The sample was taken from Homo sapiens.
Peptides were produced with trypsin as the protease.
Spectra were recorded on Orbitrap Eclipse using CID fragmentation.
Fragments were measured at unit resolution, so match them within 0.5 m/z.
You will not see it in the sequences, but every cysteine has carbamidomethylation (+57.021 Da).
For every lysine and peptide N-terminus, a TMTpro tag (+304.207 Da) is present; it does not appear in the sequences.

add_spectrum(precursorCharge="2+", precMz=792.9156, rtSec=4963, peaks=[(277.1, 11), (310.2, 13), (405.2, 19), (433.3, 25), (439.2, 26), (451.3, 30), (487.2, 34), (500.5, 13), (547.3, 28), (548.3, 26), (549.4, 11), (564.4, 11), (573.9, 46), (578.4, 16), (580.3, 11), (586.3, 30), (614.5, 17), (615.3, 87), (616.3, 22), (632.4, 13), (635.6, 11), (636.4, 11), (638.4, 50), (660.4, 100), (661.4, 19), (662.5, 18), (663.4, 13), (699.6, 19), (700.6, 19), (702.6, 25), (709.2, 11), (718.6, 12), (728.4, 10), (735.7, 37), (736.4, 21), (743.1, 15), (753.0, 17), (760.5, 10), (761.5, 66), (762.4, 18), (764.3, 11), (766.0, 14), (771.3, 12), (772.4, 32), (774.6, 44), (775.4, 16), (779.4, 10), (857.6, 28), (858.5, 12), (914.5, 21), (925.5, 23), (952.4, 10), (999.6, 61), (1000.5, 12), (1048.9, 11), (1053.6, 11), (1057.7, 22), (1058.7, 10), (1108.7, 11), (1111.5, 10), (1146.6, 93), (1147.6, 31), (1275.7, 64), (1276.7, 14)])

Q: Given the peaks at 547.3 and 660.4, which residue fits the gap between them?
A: Gap of 113.1 observed, consistent with residue mass 113.1 for leucine or isoleucine (L/I).

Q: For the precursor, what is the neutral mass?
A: That works out to 1583.817 Da: (m/z − 1.00728) × 2.

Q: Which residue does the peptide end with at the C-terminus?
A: Y (tyrosine).

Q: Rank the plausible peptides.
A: QNLEPLFEQY, near certain, 99%

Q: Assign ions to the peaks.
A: y2 310.2, a1 405.2, b1 433.3, y3 439.2, b2 547.3, y4 586.3, a3 632.4, b3 660.4, b3 M+1 661.4, a4 761.5, b4-H2O 771.3, b4-NH3 772.4, y6-NH3 779.4, y7 925.5, b6 999.6, b6 M+1 1000.5, b7 1146.6, b7 M+1 1147.6, b8 1275.7, b8 M+1 1276.7

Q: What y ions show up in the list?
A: y2, y3, y4 and y7.

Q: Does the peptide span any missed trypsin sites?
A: Missed cleavages: none.

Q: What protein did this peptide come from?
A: Keratin, type II cytoskeletal 5 (KRT5, P13647), residues 213 to 222 (shared; other genes: 3).